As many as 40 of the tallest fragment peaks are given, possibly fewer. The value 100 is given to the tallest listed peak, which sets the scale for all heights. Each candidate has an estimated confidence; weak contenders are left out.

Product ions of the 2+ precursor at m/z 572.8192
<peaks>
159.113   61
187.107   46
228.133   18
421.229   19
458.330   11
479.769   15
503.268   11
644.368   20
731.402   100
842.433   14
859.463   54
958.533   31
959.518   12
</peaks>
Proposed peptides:
1) SVVQSANAAGIK 90%
Error: -0.8 ppm; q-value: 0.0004; Residues whose order the peaks leave open: S1-V2, A6-K12
Assigned peaks:
<peaks>
159.113   61 a2
187.107   46 b2
228.133   18 VQ internal
421.229   19 y9-18^2
458.330   11 unassigned
479.769   15 y10^2
503.268   11 unassigned
644.368   20 y7
731.402   100 y8
842.433   14 y9-17
859.463   54 y9
958.533   31 y10
959.518   12 unassigned
</peaks>

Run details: Organism: Eubacterium maltosivorans. Conditions of this sample: material: cells; medium: basal medium with 2.5 g/L peptone and 2.5 g/L yeast extract; treatment: betaine; dose: 20 mM; time: late exponential phase. Proteins were digested with trypsin. Instrument = Orbitrap Exploris 480; fragmentation = HCD.